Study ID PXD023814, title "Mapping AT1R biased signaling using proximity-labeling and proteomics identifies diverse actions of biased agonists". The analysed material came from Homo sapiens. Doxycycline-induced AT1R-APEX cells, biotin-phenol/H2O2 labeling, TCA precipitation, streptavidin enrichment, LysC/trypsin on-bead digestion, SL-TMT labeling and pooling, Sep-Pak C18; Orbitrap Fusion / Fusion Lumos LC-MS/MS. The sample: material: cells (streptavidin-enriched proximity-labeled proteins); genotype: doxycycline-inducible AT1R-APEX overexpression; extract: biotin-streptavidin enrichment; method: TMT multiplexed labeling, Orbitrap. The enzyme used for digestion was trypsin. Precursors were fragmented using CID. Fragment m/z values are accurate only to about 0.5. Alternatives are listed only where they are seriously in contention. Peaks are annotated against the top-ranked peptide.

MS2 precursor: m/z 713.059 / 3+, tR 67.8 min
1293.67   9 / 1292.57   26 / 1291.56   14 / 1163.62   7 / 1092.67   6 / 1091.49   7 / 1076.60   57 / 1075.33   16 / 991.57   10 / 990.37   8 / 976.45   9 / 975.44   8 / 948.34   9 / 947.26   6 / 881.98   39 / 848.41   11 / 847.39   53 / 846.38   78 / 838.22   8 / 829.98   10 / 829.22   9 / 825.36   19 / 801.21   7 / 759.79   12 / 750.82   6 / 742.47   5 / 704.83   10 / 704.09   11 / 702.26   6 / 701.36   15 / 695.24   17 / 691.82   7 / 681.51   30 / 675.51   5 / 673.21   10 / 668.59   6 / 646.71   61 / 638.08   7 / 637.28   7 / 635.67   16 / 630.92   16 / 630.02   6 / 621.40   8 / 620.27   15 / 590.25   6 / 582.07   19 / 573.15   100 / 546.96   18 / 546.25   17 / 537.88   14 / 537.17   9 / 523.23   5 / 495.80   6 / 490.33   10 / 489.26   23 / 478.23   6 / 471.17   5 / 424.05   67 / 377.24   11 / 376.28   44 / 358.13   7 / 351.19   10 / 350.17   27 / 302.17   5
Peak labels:
376.28  y1 +K(tmt)
489.26  y2 +I
620.27  y3 +M
846.38  y5 +PE
424.05  y5^2+
975.44  y6 +E
630.92  y9^2+ +LTA
590.25  b3 +(tmt)-NFV
990.37  b7
495.80  b7^2+
1091.49  b8 +T
546.25  b8^2+
582.07  b9^2+ +A
1291.56  b10 +E
646.71  b10^2+
695.24  b11^2+ +P
759.79  b12^2+ +E
825.36  b13^2+ +M
358.13  y1-H2O
471.17  y2-H2O
673.21  b4-H2O
537.17  b8-H2O^2+
637.28  b10-H2O^2+
573.15  b3-NH3 or b9-H2O^2+
377.24  y1 isotope
490.33  y2 isotope
621.40  y3 isotope
847.39  y5 isotope
Top candidate: (tmt)-NFVTADLTAEPEMIK(tmt) (prob. 99%)
Mods: a TMT 6/10/11-plex tag on the N-terminus and a TMT 6/10/11-plex tag on K15; Intensity explained: 59%; Bond coverage: 10 of 14; Protein match: Signal transducing adapter molecule 1 (STAM, Q92783); Protein's organism: Homo sapiens; Neutral mass: 2136.155 Da; Peptide ends: one end was not made by the enzyme